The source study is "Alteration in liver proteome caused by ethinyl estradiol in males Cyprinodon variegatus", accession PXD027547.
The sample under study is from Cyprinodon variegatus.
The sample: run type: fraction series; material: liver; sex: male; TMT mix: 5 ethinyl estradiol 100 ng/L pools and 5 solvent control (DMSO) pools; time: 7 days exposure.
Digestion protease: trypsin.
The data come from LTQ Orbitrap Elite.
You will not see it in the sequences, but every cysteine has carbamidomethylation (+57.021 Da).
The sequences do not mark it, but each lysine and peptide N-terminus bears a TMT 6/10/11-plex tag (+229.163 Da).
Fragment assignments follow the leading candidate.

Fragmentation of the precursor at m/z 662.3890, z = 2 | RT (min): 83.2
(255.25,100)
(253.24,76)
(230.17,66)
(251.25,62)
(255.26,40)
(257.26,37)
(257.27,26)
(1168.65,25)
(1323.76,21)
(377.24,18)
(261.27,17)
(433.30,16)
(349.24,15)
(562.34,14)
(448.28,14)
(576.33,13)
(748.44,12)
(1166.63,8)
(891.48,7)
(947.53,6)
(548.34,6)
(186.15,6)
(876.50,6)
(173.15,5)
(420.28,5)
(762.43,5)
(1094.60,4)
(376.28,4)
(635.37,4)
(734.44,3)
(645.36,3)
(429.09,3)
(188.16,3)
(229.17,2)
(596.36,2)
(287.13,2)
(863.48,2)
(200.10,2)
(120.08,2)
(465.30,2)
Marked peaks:
376.28 → y_1 +K
433.30 → y_2 +G
562.34 → y_3 +E
748.44 → y_5 +SV
876.50 → y_6 +Q
947.53 → y_7 +A
377.24 → b_1 +F
448.28 → b_2 +A
576.33 → b_3 +Q
762.43 → b_5 +SV
891.48 → b_6 +E
645.36 → b_4-H2O
349.24 → a_1
420.28 → a_2
548.34 → a_3
734.44 → a_5
863.48 → a_6
1323.76 → precursor
287.13 → internal AQS
120.08 → immonium F
230.17 → whole tag
Putative peptide: FAQSVEGK [very strong, 99%]
Modified residues: only the fixed ones | Chemical formula: C54[13C]8H100N12[15N]2O17 | Calculated monoisotopic mass: 1322.7600 Da | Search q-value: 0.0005 | Precursor neutral mass: 1322.763 Da